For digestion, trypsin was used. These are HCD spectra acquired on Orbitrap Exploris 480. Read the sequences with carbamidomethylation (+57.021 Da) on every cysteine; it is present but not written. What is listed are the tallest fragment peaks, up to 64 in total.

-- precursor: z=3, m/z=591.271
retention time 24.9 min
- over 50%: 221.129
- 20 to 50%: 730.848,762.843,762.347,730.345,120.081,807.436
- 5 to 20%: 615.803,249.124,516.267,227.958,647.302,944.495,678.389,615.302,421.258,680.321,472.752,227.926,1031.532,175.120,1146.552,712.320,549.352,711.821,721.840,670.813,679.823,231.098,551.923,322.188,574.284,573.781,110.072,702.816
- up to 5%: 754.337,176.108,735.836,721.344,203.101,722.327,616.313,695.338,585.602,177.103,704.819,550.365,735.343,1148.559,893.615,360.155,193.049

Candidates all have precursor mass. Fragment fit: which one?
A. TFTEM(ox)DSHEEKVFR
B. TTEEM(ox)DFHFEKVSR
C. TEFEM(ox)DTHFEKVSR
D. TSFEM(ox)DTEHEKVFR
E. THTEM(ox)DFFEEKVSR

Answer: A

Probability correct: 0.99
Peak labels: imm. H = 110.072 | imm. F = 120.081 | y1 = 175.120 | internal-TE-CO = 203.101 | a2 = 221.129 | internal-TE = 231.098 | b2 = 249.124 | y2 = 322.188 | y3 = 421.258 | y7++ = 472.752 | y8++ = 516.267 | y4 = 549.352 | y9++ = 573.781 | y9++ 13C = 574.284 | precursor-NH3+++ = 585.602 | y10-CH4SO++ = 615.302 | y10++ = 647.302 | y5 = 678.389 | y11-CH4SO++ = 679.823 | y11-CH4SO++ 13C = 680.321 | y11-H2O++ = 702.816 | y11++ = 711.821 | y11++ 13C = 712.320 | y12-CH4SO++ = 730.345 | y12-CH4SO++ 13C = 730.848 | y12++ = 762.347 | y12++ 13C = 762.843 | y6 = 807.436 | y7 = 944.495 | y8 = 1031.532 | y9 = 1146.552